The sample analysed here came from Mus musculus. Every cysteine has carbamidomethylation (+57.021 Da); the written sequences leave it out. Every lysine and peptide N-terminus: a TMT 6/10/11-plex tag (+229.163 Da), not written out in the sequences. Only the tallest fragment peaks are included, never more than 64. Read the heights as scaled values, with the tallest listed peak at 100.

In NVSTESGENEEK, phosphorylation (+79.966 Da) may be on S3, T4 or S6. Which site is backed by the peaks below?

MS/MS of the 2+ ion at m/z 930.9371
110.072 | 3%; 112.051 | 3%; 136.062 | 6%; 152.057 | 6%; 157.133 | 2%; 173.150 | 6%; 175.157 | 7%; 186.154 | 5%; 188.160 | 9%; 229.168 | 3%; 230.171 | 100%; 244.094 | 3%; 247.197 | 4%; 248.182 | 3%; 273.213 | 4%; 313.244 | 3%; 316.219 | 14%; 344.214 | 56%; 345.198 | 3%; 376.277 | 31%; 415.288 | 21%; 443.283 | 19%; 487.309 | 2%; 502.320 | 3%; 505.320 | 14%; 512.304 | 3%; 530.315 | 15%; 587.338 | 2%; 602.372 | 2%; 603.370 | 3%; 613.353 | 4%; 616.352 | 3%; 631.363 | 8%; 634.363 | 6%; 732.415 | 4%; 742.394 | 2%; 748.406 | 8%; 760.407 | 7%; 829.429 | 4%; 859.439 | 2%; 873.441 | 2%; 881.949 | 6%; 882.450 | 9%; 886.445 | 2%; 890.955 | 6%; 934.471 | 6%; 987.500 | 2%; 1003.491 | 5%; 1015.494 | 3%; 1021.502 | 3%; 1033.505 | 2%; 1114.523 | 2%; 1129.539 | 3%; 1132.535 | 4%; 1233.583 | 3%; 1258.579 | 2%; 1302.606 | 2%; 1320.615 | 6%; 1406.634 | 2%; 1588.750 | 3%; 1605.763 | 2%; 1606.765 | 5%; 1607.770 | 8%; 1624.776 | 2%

Result: site S6, NVSTES[+79.9663]GENEEK. Ion evidence (b4 at 631.363 and b5 at 760.407) fits S6, not T4. Placement on S6 fits b3 at 530.315, b4 at 631.363 and b5 at 760.407; placement on S3 does not.

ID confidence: 98%
Assigned peaks:
cleaved tag: 230.171
internal EN: 244.094
a1: 316.219
b1: 344.214
y1: 376.277
a2: 415.288
b2: 443.283
y2-H2O: 487.309
a3: 502.320
y2: 505.320
b3-H2O: 512.304
b3: 530.315
a4: 603.370
b4-H2O: 613.353
y3-H2O: 616.352
b4: 631.363
y3: 634.363
a5: 732.415
b5-H2O: 742.394
y4: 748.406
b5: 760.407
b6-H3PO4: 829.429
y5-H2O: 859.439
precursor-H3PO4^2: 881.949
precursor-H3PO4^2 13C: 882.450
b7-H3PO4: 886.445
y6: 934.471
y7-H3PO4: 1003.491
b8-H3PO4: 1015.494
b9-H3PO4: 1129.539
y8-H3PO4: 1132.535
y9-H3PO4: 1233.583
b10-H3PO4: 1258.579
y10-H3PO4: 1320.615